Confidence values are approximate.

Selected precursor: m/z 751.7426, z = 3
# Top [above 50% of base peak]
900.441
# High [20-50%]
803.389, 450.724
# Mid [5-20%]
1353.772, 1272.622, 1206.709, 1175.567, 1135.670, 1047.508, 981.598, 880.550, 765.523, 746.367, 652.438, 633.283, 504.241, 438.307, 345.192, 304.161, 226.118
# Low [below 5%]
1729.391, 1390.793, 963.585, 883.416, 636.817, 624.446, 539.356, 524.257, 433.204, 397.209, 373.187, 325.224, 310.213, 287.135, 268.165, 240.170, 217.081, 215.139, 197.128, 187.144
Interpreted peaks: 304.161 (y2 +ER), 433.204 (y3 +E), 504.241 (y4 +A), 633.283 (y5 +E), 746.367 (y6 +I), 803.389 (y7 +G), 900.441 (y8 +P), 450.724 (y8²⁺), 1047.508 (y9 +F), 524.257 (y9²⁺), 1175.567 (y11 +GA), 1272.622 (y12 +P), 636.817 (y12²⁺), 325.224 (b3 +KPV), 438.307 (b4 +I), 539.356 (b5 +T), 652.438 (b6 +L), 765.523 (b7 +I), 880.550 (b8 +D), 981.598 (b9 +T), 1135.670 (b11 +PG), 1206.709 (b12 +A), 1353.772 (b13 +F), 287.135 (y2-NH3), 883.416 (y8-NH3), 963.585 (b9-H2O), 624.446 (a6), 187.144 (int(IT-CO)), 197.128 (int(PV)), 215.139 (int(IT)), 217.081 (int(DT)), 226.118 (int(PGA)), 268.165 (int(PGI)), 310.213 (int(PVI)), 373.187 (int(PGAF)), 397.209 (int(PGIE))
Suggested sequence: KPVITLIDTPGAFPGIEAEER
Certainty: 99%
Modifications: none | Molecular formula: C102H165N25O32 | Calculated monoisotopic mass: 2252.2052 Da | Precursor mass error: +0.3 ppm | Share of listed intensity explained: 96% | Protein match: Acetyl-coenzyme A carboxylase carboxyl transferase subunit alpha (accA, Q8KG09) | Protein's organism: Chlorobaculum tepidum | Precursor neutral mass: 2252.206 Da | Residues the ladder does not order: K1-V3, E20-R21

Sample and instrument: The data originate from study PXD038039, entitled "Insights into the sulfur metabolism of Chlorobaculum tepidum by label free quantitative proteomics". Material from Chlorobaculum tepidum TLS was analysed. Recorded for this sample: material: whole cell lysate; time: 40 hours post incubation. The protease used was trypsin. The peptide ions were fragmented by HCD.